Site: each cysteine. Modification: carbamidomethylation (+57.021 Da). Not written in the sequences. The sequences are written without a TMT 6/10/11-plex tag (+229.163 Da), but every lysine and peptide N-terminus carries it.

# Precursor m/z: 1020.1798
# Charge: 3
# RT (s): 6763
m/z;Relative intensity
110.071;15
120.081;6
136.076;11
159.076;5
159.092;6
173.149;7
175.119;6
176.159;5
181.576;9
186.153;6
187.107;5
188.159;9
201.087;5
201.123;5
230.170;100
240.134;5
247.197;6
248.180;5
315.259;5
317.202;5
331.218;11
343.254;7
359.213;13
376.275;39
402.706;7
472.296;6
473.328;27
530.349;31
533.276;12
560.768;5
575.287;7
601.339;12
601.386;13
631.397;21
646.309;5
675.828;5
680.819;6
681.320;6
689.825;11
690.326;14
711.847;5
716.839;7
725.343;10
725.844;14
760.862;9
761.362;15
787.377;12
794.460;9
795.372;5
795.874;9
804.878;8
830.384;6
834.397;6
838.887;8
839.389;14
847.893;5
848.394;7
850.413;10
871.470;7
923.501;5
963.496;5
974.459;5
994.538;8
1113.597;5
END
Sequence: STDRDWETASAASSLASVAEYTGPK (secure)
PTMs: only the fixed ones | Formula: C126[13C]8H210N32[15N]2O47 | Calculated monoisotopic mass: 3057.5297 Da | Mass error: -4.0 ppm | Cleavages seen: 15 of 24 | Measured neutral mass: 3057.518 Da | Order not shown by the fragments: T2-D3, R4-D5, W6-A9, L15-V18
Matched peaks: imm. Y = 136.076 | int. AS = 159.076 | imm. W = 159.092 | int. SV = 187.107 | int. AE = 201.087 | int. SL = 201.123 | cleaved tag = 230.170 | b1 = 317.202 | y1 = 376.275 | b5 2+ = 402.706 | y2 = 473.328 | y3 = 530.349 | b3 = 533.276 | y4 = 631.397 | b9 2+ = 646.309 | b10-H2O 2+ = 680.819 | b10-H2O 2+ 13C = 681.320 | b10 2+ = 689.825 | b10 2+ 13C = 690.326 | b11 2+ = 725.343 | b11 2+ 13C = 725.844 | b12 2+ = 760.862 | b12 2+ 13C = 761.362 | b5-NH3 = 787.377 | y5 = 794.460 | b13-H2O 2+ = 795.372 | b13-H2O 2+ 13C = 795.874 | b14-H2O 2+ = 838.887 | b14-H2O 2+ 13C = 839.389 | b14 2+ = 847.893 | b14 2+ 13C = 848.394 | y6 = 923.501 | b17-H2O 2+ = 974.459 | y7 = 994.538

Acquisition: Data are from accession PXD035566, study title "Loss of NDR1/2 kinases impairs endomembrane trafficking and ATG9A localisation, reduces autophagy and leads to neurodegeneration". The sample was obtained from Mus musculus. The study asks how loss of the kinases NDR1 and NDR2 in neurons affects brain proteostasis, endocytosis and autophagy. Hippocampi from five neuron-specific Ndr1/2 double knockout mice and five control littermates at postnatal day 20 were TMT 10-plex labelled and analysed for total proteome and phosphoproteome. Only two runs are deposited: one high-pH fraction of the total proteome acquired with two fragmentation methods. The sample: strain: C57BL/6J background; material: hippocampus; time: postnatal day 20; extract: total proteome (phospho-enrichment flow-through), high-pH reversed-phase fraction; tmt mix: 5 control and 5 Ndr1/2 double knockout hippocampi; fraction: high-pH fraction 4. Proteins were proteolysed with trypsin. Mass spectrometer: Orbitrap Eclipse. Fragmentation method: HCD.